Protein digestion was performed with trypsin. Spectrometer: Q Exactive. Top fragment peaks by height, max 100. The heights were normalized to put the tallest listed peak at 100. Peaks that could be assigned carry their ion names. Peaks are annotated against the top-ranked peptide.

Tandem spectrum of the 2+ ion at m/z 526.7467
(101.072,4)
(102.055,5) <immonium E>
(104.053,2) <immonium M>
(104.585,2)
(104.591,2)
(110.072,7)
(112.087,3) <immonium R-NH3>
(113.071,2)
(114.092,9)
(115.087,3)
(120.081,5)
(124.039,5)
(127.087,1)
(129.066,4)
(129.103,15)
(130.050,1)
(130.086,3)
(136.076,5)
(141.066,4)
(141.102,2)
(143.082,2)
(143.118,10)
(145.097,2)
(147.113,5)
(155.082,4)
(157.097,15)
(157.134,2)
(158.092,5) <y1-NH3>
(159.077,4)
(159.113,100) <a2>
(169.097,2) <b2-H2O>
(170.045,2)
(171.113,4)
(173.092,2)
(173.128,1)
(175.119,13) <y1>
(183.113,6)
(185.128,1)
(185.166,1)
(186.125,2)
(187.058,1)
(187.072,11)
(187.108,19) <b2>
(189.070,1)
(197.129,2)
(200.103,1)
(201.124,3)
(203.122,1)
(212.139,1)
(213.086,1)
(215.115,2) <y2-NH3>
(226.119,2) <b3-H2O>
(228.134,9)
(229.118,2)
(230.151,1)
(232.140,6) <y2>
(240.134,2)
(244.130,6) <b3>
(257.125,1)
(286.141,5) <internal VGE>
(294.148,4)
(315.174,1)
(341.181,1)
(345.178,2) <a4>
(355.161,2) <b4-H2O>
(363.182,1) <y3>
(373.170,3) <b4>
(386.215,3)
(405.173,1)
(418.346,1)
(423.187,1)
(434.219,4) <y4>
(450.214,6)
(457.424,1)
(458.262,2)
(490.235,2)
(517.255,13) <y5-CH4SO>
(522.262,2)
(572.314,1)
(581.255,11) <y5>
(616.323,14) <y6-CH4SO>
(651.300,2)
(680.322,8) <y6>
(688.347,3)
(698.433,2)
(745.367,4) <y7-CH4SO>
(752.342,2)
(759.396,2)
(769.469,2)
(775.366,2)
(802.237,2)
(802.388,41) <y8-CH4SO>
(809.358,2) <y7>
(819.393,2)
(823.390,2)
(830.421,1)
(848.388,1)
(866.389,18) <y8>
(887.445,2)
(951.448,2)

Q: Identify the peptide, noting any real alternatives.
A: SVGEVM[Oxidation]AMGR
ID confidence: highly likely
Another precursor seems to contribute: VGAATEVEM[Oxidation]K (2+), giving y1 147.113, b2 157.097, b3 228.134, y2 294.148, y4 522.262, y5 651.300, y7 823.390, y9 951.448